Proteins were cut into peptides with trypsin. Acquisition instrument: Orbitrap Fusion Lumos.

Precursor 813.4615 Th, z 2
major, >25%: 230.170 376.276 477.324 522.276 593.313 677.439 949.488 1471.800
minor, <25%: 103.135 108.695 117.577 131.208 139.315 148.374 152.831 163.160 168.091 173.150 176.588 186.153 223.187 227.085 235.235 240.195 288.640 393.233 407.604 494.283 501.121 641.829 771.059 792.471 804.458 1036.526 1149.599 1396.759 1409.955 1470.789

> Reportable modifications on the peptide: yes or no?
Yes, specifically a TMT 6/10/11-plex tag on the N-terminus and a TMT 6/10/11-plex tag on K10.

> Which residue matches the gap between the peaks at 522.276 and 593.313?
Observed 71.037, residue mass 71.037, matched to alanine (A).

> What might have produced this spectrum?
1. [+229.1629]-YEALQDSITK[+229.1629], 99%

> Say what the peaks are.
cleaved tag	230.170
y1	376.276
b1	393.233
y2	477.324
a2	494.283
b2	522.276
b3	593.313
y4	677.439
y5	792.471
precursor-18(2+)	804.458
b6	949.488
b8	1149.599

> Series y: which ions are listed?
y1, y2, y4 and y5.

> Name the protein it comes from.
EH domain binding protein 1 like 1 (A0A8C0SY36), residues 841 to 850 (shared; other genes: 2).

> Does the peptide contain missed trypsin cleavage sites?
No, none.